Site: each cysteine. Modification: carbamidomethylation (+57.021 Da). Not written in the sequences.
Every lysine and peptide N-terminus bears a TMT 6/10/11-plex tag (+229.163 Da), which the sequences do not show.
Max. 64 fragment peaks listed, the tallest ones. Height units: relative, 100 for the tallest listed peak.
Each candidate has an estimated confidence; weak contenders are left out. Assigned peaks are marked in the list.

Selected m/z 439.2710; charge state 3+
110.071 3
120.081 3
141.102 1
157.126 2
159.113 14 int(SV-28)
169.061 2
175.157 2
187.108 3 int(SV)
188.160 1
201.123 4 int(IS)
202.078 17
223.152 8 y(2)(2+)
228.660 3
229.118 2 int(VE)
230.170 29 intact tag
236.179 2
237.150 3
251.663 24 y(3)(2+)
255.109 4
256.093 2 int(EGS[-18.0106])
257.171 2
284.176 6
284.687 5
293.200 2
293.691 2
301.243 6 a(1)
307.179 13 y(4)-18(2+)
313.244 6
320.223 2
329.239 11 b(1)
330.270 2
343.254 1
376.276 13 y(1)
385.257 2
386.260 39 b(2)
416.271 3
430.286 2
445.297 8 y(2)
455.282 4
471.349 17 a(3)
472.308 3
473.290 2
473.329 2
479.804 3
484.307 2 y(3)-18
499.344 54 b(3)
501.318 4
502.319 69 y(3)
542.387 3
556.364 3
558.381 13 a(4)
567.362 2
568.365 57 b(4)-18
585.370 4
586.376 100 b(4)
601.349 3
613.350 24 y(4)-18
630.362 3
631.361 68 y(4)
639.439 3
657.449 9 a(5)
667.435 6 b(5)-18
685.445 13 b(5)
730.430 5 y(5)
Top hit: VGISVEGS[-18.0106]K
Conf.: 90%
Close rivals: none close
Chemical formula: C53[13C]8H104N12[15N]2O17
Theoretical neutral mass: 1314.7913 Da
Intensity explained: 84%
Backbone bonds with an ion: 8 of 8
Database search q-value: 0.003
Precursor neutral mass: 1314.791 Da
Order taken from the database: none

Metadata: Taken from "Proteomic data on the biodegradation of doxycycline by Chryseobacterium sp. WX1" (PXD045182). Sample from Chryseobacterium sp. P567. Recorded for this sample: strain: WX1; material: cells; time: 24 h; medium: doxycycline degradation medium. The protein sample was treated with trypsin for digestion. The instrument in this experiment was Orbitrap Exploris 480; ions were fragmented by HCD.